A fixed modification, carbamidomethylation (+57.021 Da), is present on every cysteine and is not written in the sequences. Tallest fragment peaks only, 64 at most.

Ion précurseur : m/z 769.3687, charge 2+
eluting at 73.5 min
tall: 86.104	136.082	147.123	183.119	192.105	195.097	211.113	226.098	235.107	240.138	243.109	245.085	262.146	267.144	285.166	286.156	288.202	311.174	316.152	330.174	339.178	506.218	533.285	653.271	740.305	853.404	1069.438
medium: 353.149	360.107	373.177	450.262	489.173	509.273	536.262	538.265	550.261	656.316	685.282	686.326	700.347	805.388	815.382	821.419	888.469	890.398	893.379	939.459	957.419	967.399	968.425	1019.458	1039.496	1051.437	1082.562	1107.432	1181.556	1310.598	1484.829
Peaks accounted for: b2-NH3 (211.113), internal-NGA (243.109), y2 (262.146), b3-H2O (267.144), b3 (285.166), internal-DLS (316.152), b4-NH3 (339.178), internal-N(deam)ED (360.107), y3-H2O (373.177), y4-NH3 (489.173), y4 (506.218), y5 (653.271), y6 (740.305), y7 (853.404), y8 (968.425), y9-H2O (1051.437), y9 (1069.438), y12 (1310.598)
Proposed peptide: LNGAITDLSFN(deam)EDK
Est. probability: 95%
Next best: none
Chemical formula: C66H104N16O26; Mass error: -5.1 ppm; Explained intensity: 41%; Cleavages seen: 9 of 13; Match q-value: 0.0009; Observed mass: 1536.723 Da; Order not fixed by the main ion series: L1-N2, A4-I5, N11-E12, D13-K14

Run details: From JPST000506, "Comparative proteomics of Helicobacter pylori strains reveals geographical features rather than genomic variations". Sample conditions: organism: Helicobacter pylori. The peptides result from digestion with trypsin.